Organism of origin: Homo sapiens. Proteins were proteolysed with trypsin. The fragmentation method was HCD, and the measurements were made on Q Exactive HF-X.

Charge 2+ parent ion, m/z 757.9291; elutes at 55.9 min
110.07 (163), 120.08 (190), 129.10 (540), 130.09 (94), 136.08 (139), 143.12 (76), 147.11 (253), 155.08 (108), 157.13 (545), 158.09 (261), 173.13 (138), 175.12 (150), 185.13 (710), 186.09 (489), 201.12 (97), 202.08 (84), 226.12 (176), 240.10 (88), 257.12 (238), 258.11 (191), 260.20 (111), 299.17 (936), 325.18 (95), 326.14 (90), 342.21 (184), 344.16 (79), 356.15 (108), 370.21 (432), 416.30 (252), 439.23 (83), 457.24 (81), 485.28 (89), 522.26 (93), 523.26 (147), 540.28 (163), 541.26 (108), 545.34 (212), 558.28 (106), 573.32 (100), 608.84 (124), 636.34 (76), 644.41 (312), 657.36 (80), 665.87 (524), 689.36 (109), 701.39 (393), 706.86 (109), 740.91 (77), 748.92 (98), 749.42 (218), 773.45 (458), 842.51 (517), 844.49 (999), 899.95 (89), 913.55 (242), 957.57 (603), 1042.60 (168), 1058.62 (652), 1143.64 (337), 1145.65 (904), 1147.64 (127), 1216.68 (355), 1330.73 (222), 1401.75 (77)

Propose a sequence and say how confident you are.
* IANASTLAEVERLK (0.99)

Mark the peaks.
mz,ion
129.10,y1-H2O
130.09,y1-NH3
147.11,y1
157.13,a2
158.09,AN-CO internal
185.13,b2
186.09,AN internal
257.12,ANA internal
260.20,y2
299.17,b3
342.21,a4
344.16,ANAS internal
370.21,b4
416.30,y3
439.23,b5-H2O
457.24,b5
540.28,b6-H2O
541.26,b6-NH3
545.34,y4
558.28,b6
573.32,y10²⁺
608.84,y11²⁺
644.41,y5
657.36,y12-NH3²⁺
665.87,y12²⁺
701.39,y13²⁺
748.92,prec-H2O²⁺
749.42,prec-NH3²⁺
773.45,y6
844.49,y7
957.57,y8
1058.62,y9
1145.65,y10
1216.68,y11
1330.73,y12
1401.75,y13

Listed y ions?
y1, y2, y3, y4, y5, y6, y7, y8, y9, y10, y11, y12 and y13.

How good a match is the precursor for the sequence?
Theory gives m/z 757.9305; the error is then -1.8 ppm.